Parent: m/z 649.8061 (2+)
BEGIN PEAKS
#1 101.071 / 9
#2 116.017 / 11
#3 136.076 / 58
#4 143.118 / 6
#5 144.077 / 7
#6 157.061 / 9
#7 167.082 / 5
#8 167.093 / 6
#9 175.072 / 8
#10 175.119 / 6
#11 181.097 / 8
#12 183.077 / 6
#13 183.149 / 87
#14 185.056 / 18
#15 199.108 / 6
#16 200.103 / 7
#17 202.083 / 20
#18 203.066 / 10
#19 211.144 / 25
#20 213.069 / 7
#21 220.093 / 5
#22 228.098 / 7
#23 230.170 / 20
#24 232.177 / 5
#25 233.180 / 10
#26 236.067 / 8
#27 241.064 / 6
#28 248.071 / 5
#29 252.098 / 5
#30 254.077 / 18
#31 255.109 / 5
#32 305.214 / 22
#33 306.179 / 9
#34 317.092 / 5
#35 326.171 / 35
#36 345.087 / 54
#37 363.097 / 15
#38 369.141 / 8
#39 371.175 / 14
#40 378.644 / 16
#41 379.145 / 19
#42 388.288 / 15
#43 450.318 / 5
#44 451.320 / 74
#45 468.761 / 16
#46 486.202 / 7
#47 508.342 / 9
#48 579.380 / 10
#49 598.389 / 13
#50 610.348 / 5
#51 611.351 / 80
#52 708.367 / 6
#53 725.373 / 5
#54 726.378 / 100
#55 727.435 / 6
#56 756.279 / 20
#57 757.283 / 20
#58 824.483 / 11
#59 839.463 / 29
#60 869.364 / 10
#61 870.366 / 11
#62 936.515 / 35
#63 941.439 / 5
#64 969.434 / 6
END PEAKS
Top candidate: DSC(cam)PLDC(cam)K(tmtpro) (very strong)
Chemical formula: C46[13C]7H88N12[15N]2O19S2 | Intensity explained: 58% | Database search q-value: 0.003 | Protein: Serine/arginine-rich splicing factor 3 (SRSF3, P84103) | Observed mass: 1297.598 Da
Matched peaks:
ion	m/z
y1	451.320
y2	611.351
y3	726.378
y4	839.463
y5	936.515
y5^2+	468.761
b2	203.066
b3	363.097
y3-H2O	708.367
b2-H2O	185.056
b3-H2O	345.087
a2	175.072
PL-CO internal	183.149
PL internal	211.144
SC(cam) internal	248.071
PLD internal	326.171
C(cam)PL internal	371.175
C(cam)PLD internal	486.202
cleaved tag	305.214

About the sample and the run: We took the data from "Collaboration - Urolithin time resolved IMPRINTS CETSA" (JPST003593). Taxonomy: Homo sapiens. Time-resolved IMPRINTS-CETSA was used to profile changes in protein thermal stability and abundance in HEK293 cells treated with urolithin. Cells from three biological replicates treated with DMSO or urolithin for 30 min, 2 h, 6 h and 12 h were heated and multiplexed with TMT16 labels, and each multiplex was fractionated before LC-MS. Conditions of this sample: strain: HEK293; material: cells; fraction: 18. Protease used: trypsin. Measured on Q Exactive (HCD).